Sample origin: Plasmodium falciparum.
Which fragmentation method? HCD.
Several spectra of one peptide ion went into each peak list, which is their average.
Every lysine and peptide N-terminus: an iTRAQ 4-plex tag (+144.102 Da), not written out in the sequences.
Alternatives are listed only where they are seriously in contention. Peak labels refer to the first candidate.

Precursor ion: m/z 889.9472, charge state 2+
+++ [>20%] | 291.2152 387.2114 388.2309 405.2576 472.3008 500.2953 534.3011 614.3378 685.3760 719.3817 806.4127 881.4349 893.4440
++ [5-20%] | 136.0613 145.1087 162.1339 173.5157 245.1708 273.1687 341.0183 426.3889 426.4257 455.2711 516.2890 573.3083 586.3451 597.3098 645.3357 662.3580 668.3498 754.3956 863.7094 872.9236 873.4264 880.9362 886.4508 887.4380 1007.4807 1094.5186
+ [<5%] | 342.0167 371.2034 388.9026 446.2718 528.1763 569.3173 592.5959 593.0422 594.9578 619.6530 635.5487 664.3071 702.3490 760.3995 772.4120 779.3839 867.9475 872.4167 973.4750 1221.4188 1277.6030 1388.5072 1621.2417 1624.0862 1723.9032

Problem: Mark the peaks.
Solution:
  291.2152 y1 +K
  405.2576 y2 +N
  534.3011 y3 +E
  662.3580 y4 +Q
  719.3817 y5 +G
  806.4127 y6 +S
  893.4440 y7 +S
  1007.4807 y8 +N
  1094.5186 y9 +S
  273.1687 b1 +Q
  387.2114 b2 +N
  500.2953 b3 +L
  614.3378 b4 +N
  685.3760 b5 +A
  772.4120 b6 +S
  886.4508 b7 +N
  973.4750 b8 +S
  388.2309 y2-NH3
  516.2890 y3-H2O
  645.3357 y4-NH3
  702.3490 y5-NH3
  597.3098 b4-NH3
  668.3498 b5-NH3
  754.3956 b6-H2O
  245.1708 a1
  472.3008 a3
  586.3451 a4
  880.9362 p-H2O^2
  881.4349 p-NH3^2
  145.1087 tag ion

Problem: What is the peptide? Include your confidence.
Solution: QNLNASNSSGQENK (99%)

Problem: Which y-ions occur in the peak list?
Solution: y1, y2, y3, y4, y5, y6, y7, y8 and y9.

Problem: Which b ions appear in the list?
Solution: b1, b2, b3, b4, b5, b6, b7 and b8.

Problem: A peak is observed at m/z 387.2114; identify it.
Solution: Peak m/z 387.2114 -> b2: the first 2 residues (QN), charge 1+.